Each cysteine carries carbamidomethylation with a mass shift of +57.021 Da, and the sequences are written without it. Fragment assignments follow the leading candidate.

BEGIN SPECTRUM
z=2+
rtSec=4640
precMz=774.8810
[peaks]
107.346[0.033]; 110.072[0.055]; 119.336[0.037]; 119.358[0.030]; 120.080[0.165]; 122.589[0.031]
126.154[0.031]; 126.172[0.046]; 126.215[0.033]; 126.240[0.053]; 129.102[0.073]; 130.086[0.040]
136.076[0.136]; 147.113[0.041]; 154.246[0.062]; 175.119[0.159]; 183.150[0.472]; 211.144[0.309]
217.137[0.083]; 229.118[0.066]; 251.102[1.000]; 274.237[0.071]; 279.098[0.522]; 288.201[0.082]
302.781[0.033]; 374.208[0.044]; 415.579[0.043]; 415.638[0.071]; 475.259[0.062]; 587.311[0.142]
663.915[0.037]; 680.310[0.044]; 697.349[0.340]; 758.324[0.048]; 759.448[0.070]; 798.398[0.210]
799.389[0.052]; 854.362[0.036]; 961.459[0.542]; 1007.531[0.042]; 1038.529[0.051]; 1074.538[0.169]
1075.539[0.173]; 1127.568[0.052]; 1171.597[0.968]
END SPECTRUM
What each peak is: 175.119 is y1 +R, 697.349 is y5, 798.398 is y6 +T, 961.459 is y7 +Y, 1074.538 is y8 +L, 1171.597 is y9 +P, 279.098 is b2 +DY, 251.102 is a2, 183.150 is int. PL-CO, 211.144 is int. PL, 374.208 is int. PLY, 120.080 is F immonium, 136.076 is Y immonium, 1075.539 is y8 isotope
Candidate sequences: {"DYVPLYTPFFMR": "99%"}
Calculated monoisotopic mass: 1547.7483 Da; Mass error: -0.5 ppm; Share of listed intensity explained: 76%; Bonds covered: 7 of 11; Organism: Drosophila melanogaster; Neutral mass: 1547.747 Da; Stretches of unproven order: D1-Y2, P8-M11

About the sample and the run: This one is from Drosophila melanogaster. Sample details: material: flight muscle. The protease used was trypsin. Fragmentation by HCD; spectra measured on Q Exactive HF.